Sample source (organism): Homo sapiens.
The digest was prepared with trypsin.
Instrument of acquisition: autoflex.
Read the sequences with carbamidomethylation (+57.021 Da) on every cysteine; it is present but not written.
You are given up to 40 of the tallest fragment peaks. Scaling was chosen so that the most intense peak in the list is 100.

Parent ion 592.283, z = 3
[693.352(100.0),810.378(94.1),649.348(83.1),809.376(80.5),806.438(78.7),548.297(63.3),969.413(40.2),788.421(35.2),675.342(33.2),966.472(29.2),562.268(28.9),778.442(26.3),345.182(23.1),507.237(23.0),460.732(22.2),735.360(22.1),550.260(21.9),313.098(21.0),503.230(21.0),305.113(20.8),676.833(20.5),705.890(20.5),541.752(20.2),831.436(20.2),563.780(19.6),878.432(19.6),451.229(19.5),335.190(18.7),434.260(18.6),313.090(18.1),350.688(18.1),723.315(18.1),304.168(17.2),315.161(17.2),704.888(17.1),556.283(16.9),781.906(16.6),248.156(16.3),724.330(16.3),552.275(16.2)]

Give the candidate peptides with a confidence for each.
EALHELLCCTNVSTK, probability 99%

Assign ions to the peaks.
248.16 y2+
335.19 y3+
434.26 y4+
451.23 b4+
541.75 y9++
548.30 y5+
562.27 b5-H2O+
649.35 y6+
675.34 b6-H2O+
693.35 b6+
778.44 a7+
788.42 b7-H2O+
806.44 b7+
809.38 y7+
966.47 b8+
969.41 y8+